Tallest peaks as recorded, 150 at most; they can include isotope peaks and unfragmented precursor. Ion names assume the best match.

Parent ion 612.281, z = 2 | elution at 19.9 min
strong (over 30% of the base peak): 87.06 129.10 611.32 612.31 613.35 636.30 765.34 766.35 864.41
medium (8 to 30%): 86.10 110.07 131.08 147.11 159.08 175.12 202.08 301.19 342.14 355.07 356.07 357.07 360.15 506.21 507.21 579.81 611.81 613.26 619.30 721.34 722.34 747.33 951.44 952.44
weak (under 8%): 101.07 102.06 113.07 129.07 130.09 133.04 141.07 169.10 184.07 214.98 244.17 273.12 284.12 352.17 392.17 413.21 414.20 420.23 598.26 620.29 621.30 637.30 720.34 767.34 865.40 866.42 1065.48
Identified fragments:
- 147.11: y1 +K
- 420.23: y3 +C(cam)I
- 636.30: y5 +SE
- 765.34: y6 +E
- 864.41: y7 +V
- 951.44: y8 +S
- 1065.48: y9 +N
- 159.08: b2 +AS
- 273.12: b3 +N
- 360.15: b4 +S
- 129.10: y1-H2O
- 130.09: y1-NH3
- 747.33: y6-H2O
- 141.07: b2-H2O
- 342.14: b4-H2O
- 131.08: a2
- 184.07: internal SN-H2O
- 202.08: internal SN
- 86.10: imm. L/I
- 87.06: imm. N
- 102.06: imm. E
- 133.04: imm. C(cam)
- 637.30: y5+i
- 766.35: y6+i
- 952.44: y8+i
Call: ASNSVESEC(cam)IK (secure, 99%)
Modified residues: carbamidomethylation on C9; Formula: C48H82N14O21S; Calculated monoisotopic mass: 1222.5500 Da; Intensity explained: 50%; Cleavages seen: 7 of 10; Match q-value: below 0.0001; Neutral mass: 1222.547 Da; Residues whose order the peaks leave open: A1-S2, S7-E8, C9-I10

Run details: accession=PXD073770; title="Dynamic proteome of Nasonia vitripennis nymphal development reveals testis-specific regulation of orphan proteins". Species sampled: Nasonia vitripennis. The digestion used trypsin. The peptides were measured on Q Exactive HF.